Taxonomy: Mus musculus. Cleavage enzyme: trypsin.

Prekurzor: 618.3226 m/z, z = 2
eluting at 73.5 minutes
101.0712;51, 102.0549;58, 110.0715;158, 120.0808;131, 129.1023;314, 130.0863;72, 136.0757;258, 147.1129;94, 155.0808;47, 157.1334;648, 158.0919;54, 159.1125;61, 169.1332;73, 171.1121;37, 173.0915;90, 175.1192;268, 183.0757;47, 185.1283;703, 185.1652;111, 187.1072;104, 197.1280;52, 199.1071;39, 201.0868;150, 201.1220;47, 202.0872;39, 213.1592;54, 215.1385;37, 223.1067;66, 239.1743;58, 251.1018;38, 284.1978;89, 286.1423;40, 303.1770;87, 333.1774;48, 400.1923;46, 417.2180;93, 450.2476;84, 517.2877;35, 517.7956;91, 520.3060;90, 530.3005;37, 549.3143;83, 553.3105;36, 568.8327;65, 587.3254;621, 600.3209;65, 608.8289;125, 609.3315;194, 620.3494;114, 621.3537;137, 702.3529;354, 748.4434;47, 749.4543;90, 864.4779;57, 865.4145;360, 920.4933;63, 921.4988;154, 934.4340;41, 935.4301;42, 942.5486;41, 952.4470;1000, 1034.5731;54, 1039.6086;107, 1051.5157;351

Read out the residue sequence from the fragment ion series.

The precursor is at m/z 618.3226, its charge is 2+, and its neutral mass is 1234.631 Da.

Start at 19.018 (water plus a proton) and follow the y series from the C-terminus:
y1 175.1192: +156.1014 = R
y2 303.1770: +128.0578 = Q
y3 417.2180: +114.0410 = N
y4 530.3005: +113.0825 = L/I
y5 587.3254: +57.0249 = G
y6 702.3529: +115.0275 = D
y7 865.4145: +163.0616 = Y
y8 952.4470: +87.0325 = S
y9 1051.5157: +99.0687 = V
Subtracting the last y ion from MH+: 184.12 = a gap that could be A + L/I

b series, N-terminal residue first, counted from a proton (1.007):
b2 185.1283: +184.1210 = a gap that could be A + L/I
b3 284.1978: +99.0695 = V

The steps fix [184.1210]VSYDGLNQR, where a mass stands for residues that they leave open. Any L could be I.

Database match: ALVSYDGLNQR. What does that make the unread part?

184.1210 = AL (calculated 184.121)
Calculated mass 1234.631 Da; observed 1234.631 Da.

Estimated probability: 0.99
Fragment assignments: 175.1192 y1, 303.1770 y2, 417.2180 y3, 530.3005 y4, 587.3254 y5, 702.3529 y6, 865.4145 y7, 952.4470 y8, 1051.5157 y9, 185.1283 b2, 284.1978 b3, 158.0919 y1-NH3, 400.1923 y3-NH3, 934.4340 y8-H2O, 157.1334 a2, 159.1125 internal-VS-CO, 171.1121 internal-GL, 185.1652 internal-LV-CO, 187.1072 internal-VS, 213.1592 internal-LV, 223.1067 internal-SY-CO, 251.1018 internal-SY, 101.0712 Imm-Q, 136.0757 Imm-Y, 935.4301 y8-H2O isotope